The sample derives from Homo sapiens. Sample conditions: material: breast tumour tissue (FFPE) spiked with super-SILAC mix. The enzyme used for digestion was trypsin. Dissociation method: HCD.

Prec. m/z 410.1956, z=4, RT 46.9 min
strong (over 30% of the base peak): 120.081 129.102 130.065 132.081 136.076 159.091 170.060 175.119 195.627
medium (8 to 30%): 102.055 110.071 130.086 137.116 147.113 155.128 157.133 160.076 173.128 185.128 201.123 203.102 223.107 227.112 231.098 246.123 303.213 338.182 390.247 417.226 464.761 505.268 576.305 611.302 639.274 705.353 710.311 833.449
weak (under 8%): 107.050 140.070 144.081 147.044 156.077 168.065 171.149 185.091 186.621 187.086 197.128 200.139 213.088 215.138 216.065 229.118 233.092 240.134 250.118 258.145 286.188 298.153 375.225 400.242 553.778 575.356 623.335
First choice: WTEDSWKEADSKR (99%)
Mods: none
Theoretical neutral mass: 1636.7481 Da
Error: +3.1 ppm
Share of listed intensity explained: 33%
Backbone bonds with an ion: 9 of 12
Species: Homo sapiens
Observed mass: 1636.753 Da
Identified fragments:
102.06,imm E
159.09,imm W
175.12,y1
186.62,y3-H2O++
195.63,y3++
286.19,y2-NH3
303.21,y2
390.25,y3
417.23,y7++
505.27,y4
553.78,y9++
576.31,y5
611.30,y10++
705.35,y6
833.45,y7